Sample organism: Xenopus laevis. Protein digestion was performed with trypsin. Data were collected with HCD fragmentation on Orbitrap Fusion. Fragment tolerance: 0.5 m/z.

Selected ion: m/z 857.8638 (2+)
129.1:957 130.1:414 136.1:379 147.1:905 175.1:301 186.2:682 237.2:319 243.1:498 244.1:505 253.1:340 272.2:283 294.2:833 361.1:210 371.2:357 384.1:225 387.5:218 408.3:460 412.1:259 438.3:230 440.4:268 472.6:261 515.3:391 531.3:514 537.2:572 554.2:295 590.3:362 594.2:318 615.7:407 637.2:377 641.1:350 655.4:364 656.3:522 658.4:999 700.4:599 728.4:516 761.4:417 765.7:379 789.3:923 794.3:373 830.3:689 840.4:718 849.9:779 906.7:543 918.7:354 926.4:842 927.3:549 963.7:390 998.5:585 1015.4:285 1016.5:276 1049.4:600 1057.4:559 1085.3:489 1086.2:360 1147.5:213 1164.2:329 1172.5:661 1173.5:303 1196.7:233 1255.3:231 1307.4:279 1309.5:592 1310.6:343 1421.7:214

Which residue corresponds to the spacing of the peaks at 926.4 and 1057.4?
The spacing of 131.0 matches methionine (M), whose residue mass is 131.0.

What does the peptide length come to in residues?
Its length is 14 residues.

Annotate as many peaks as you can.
{"658.4": "b6", "129.1": "y1-H2O", "789.3": "b7", "147.1": "y1", "926.4": "y7", "294.2": "y2", "186.2": "b2", "1172.5": "y9", "700.4": "y5", "1309.5": "y10", "537.2": "y4", "1057.4": "y8", "927.3": "y7 13C", "243.1": "b3", "408.3": "y3", "136.1": "imm Y", "765.7": "y12^2+", "655.4": "y10^2+", "1310.6": "y10 13C", "1173.5": "y9 13C", "1015.4": "b9", "1307.4": "b11", "1421.7": "b12"}

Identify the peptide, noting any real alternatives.
NAGYHDMPEYENFK
ID confidence: firm

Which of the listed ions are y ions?
y1, y2, y3, y4, y5, y7, y8, y9, y10 and y12.

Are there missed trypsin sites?
Zero.

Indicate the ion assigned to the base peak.
The annotation at m/z 658.4 is b6, which stands for the first 6 residues (NAGYHD), charge 1+.

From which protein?
Protein transport protein SEC23 (sec23a.S, A0A1L8G1U5), residues 671 to 684 (not unique: other genes encoding it, 4).